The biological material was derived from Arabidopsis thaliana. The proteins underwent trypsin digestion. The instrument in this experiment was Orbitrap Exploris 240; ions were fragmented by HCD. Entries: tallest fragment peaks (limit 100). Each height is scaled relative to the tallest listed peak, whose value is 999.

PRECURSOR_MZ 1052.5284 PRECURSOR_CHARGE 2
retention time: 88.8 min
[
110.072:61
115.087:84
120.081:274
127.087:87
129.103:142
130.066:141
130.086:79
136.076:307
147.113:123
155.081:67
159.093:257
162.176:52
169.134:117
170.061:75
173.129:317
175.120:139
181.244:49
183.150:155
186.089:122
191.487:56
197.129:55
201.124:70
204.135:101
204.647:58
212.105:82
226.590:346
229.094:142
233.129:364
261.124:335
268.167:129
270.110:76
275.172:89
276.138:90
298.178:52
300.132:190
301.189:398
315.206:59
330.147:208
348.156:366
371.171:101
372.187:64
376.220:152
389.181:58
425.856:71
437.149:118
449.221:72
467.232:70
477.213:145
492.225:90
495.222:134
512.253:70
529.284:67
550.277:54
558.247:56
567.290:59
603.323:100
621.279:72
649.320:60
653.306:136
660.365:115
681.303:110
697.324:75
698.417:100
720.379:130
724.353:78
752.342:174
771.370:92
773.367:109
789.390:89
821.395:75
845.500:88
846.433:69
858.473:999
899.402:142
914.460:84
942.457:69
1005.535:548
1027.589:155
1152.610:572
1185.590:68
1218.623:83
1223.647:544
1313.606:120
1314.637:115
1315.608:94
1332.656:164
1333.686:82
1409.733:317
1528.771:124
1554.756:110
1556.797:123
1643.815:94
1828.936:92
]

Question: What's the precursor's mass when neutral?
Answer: From (m/z − 1.00728) × 2 we get 2103.042 Da.

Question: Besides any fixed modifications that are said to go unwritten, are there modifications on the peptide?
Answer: Negative.

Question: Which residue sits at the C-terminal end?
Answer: Lysine, written K.

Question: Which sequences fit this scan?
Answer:
1. SIPYSFWAFFPTGNLTGAK (99%)

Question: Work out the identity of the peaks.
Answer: 147.113: y1 +K; 275.172: y3 +GA; 376.220: y4 +T; 660.365: y7 +GNL; 858.473: y9 +PT; 1005.535: y10 +F; 1152.610: y11 +F; 1223.647: y12 +A; 1409.733: y13 +W; 1556.797: y14 +F; 1643.815: y15 +S; 201.124: b2 +SI; 298.178: b3 +P; 129.103: y1-18; 130.086: y1-17; 603.323: y12-18^2; 173.129: a2; 330.147: internal PYS-18; 348.156: internal PYS; 492.225: internal SFWA; 495.222: internal PYSF; 681.303: internal PYSFW; 752.342: internal PYSFWA; 120.081: immonium F; 136.076: immonium Y; 159.093: immonium W

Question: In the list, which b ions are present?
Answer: b2 and b3.